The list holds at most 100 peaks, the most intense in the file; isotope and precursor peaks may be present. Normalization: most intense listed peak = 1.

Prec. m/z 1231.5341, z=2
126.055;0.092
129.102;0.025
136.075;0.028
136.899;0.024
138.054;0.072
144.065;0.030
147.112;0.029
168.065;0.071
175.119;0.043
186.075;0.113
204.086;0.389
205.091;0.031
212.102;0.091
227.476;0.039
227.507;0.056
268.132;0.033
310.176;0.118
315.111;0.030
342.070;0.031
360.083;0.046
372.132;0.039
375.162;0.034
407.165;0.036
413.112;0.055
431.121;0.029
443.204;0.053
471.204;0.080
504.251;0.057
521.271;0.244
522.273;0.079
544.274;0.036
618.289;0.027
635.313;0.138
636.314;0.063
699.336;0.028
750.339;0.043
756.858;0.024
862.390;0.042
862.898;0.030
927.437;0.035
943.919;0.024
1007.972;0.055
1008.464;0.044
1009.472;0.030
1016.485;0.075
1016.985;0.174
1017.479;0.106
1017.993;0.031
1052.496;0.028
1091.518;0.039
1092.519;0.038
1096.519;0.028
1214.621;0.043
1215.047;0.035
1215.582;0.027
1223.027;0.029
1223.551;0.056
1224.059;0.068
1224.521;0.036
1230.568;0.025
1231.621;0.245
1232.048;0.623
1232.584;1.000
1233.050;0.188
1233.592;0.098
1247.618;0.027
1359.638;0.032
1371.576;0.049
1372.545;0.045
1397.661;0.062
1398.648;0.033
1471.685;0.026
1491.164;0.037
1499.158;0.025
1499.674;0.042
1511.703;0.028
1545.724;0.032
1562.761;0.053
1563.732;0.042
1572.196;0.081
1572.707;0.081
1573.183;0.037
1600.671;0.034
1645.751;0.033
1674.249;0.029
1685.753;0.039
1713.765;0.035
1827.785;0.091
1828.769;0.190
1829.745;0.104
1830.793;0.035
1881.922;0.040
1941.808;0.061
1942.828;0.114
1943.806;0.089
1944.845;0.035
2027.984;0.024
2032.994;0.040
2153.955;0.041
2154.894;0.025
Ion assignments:
y1: 147.112
y2: 310.176
y4: 521.271
y5: 635.313
y6: 750.339
y9: 1091.518
y10: 1247.618
y17++: 1016.485
b3: 360.083
b4: 431.121
b12: 1371.576
b16: 1827.785
b17: 1941.808
y1-H2O: 129.102
y4-NH3: 504.251
y5-NH3: 618.289
y17-NH3++: 1007.972
b3-H2O: 342.070
b4-H2O: 413.112
parent-NH3++: 1223.027
int. PGC[Carbamidomethyl]: 315.111
int. PGC[Carbamidomethyl]G: 372.132
int. PNY: 375.162
int. PGC[Carbamidomethyl]GV: 471.204
imm(Y): 136.075
y4 13C: 522.273
y5 13C: 636.314
y17++ 13C: 1016.985
y17++ 13C2: 1017.479
y9 13C: 1092.519
Potential peptides: {"C[Pyro-carbamidomethyl]ESAPGC[Carbamidomethyl]GVWQRPMIDNPNYK": "fair"}
Precursor neutral mass: 2461.054 Da

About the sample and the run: Sample: Bos taurus. The sample: strain: Holstein; material: rumen epithelium. Digestion enzyme: trypsin. Tandem mass spectra were obtained on Q Exactive HF by means of HCD fragmentation.